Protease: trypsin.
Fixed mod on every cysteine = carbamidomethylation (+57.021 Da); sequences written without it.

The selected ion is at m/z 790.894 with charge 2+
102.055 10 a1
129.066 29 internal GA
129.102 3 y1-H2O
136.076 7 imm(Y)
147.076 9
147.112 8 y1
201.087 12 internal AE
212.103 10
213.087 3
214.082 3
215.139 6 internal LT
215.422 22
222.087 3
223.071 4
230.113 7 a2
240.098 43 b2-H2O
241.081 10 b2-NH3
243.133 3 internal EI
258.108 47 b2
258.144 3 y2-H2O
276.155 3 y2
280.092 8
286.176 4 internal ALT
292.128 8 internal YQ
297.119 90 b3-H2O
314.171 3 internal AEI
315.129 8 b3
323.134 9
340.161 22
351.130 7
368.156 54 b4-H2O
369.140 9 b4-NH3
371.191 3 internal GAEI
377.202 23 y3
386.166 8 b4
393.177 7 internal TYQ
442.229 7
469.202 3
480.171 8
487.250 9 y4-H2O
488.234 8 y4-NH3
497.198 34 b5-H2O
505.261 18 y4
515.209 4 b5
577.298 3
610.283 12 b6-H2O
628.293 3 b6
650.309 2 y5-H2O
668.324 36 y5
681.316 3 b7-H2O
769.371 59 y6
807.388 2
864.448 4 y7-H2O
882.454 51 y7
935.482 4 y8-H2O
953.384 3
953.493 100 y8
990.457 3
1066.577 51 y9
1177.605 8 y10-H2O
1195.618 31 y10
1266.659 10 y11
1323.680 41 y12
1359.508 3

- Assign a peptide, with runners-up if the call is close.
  {"EQGAEIALTYQTEK": "99%"}

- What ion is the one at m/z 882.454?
  m/z 882.454 = y7; the last 7 residues (LTYQTEK), charge 1+.

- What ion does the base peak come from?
  Assignment for m/z 953.493: y8, i.e. the last 8 residues (ALTYQTEK), charge 1+.

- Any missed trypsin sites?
  Zero missed sites.

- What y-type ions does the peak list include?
  y1, y2, y3, y4, y5, y6, y7, y8, y9, y10, y11 and y12.